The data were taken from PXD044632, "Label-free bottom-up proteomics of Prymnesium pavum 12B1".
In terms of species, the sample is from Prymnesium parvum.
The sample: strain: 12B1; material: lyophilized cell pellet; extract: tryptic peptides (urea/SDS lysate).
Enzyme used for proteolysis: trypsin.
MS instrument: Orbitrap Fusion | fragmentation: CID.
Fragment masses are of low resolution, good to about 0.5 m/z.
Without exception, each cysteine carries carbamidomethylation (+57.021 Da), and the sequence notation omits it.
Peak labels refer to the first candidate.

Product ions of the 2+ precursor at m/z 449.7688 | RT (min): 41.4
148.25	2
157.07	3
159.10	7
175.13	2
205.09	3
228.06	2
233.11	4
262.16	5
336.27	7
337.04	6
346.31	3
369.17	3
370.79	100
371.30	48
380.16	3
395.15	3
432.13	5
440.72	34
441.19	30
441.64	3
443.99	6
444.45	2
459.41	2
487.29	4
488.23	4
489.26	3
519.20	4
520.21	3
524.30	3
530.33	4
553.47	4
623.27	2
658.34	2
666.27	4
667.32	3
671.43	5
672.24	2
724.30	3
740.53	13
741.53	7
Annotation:
  346.31 y(4)
  459.41 y(5)
  530.33 y(6)
  740.53 y(8)
  370.79 y(8)^2
  159.10 b(2)
  369.17 b(4)
  553.47 b(6)
  440.72 precursor-H2O^2
  741.53 y(8)+i
Putative IDs:
1. ASPIALGAAK (confidence 90%)
Chemical formula: C40H71N11O12
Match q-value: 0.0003
From protein: PKZILLA-1 giant polyketide synthase (PKZILLA-1, A0AB34IYJ6)
Species: Prymnesium parvum
Residues whose order the peaks leave open: A1-S2, P3-I4, G7-K10